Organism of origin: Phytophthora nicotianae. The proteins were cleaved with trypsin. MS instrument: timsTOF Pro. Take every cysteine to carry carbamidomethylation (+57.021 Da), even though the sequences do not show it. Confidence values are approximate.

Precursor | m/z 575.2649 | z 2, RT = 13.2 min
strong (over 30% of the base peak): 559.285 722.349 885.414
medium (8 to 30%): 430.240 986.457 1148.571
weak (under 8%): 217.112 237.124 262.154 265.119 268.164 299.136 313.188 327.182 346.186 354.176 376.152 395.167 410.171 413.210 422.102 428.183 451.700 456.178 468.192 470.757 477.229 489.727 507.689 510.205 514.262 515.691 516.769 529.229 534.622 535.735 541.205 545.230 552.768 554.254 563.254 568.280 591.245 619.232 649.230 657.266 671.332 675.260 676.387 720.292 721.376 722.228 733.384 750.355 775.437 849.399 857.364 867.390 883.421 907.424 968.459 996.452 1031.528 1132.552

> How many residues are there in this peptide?
The peptide is 9 residues long.

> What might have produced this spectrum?
YTYYEPASR
Probability: 99%

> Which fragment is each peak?
237.124: a2; 262.154: y2; 265.119: b2; 410.171: b3-H2O; 413.210: y4-NH3; 428.183: b3; 430.240: y4; 456.178: YYE internal; 559.285: y5; 563.254: a4; 591.245: b4; 720.292: b5; 722.349: y6; 867.390: y7-H2O; 885.414: y7; 968.459: y8-H2O; 986.457: y8

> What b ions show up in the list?
b2, b3, b4 and b5.